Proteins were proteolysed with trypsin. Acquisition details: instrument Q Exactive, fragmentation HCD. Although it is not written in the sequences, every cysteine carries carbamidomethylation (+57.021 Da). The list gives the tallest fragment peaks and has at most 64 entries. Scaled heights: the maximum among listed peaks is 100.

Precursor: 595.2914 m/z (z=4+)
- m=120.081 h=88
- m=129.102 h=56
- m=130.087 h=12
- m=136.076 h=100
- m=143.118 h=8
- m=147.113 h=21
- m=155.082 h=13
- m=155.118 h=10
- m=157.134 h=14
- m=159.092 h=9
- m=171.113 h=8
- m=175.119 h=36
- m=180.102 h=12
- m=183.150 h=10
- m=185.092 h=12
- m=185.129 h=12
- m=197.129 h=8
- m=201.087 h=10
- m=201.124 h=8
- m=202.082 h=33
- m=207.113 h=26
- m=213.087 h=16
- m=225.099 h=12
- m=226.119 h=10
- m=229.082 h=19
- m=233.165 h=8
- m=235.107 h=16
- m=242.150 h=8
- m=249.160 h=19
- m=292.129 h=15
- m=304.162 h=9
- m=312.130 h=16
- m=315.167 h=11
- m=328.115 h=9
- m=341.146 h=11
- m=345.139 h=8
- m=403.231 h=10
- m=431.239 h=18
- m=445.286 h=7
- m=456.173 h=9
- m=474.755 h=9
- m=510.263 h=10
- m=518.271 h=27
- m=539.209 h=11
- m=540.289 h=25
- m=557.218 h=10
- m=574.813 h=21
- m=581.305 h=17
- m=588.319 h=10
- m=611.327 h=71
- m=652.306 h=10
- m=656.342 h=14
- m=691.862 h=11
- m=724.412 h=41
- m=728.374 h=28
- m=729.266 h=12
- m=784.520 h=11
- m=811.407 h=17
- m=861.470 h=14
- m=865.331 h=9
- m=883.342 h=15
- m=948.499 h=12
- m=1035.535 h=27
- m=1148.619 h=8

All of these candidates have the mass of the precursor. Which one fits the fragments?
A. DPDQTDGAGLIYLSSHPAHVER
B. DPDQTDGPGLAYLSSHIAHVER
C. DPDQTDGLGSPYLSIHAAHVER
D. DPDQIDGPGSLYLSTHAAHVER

DPDQTDGPGLAYLSSHIAHVER, labeled B. How many b and y ions match? 11 for A, 22 for B, 11 for C and 8 for D.

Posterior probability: 0.99
Fragment assignments: y1 +R (175.119), y2 +E (304.162), y3 +V (403.231), y4 +H (540.289), y5 +A (611.327), y6 +I (724.412), y7 +H (861.470), y7^2+ (431.239), y8 +S (948.499), y8^2+ (474.755), y9 +S (1035.535), y9^2+ (518.271), y10 +L (1148.619), y10^2+ (574.813), y11^2+ +Y (656.342), y12^2+ +A (691.862), b2 +DP (213.087), b3 +D (328.115), b4 +Q (456.173), b5 +T (557.218), b7 +DG (729.266), b9 +PG (883.342), b5-H2O (539.209), b9-H2O (865.331), a2 (185.092), GL-CO internal (143.118), GP internal (155.082), LA-CO internal (157.134), GL internal (171.113), LA internal (185.129), LS internal (201.124), AY-CO internal (207.113), SH internal (225.099), AY internal (235.107), GLA internal (242.150), SSH internal (312.130), PDQ internal (341.146), DQT internal (345.139), Imm-Y (136.076)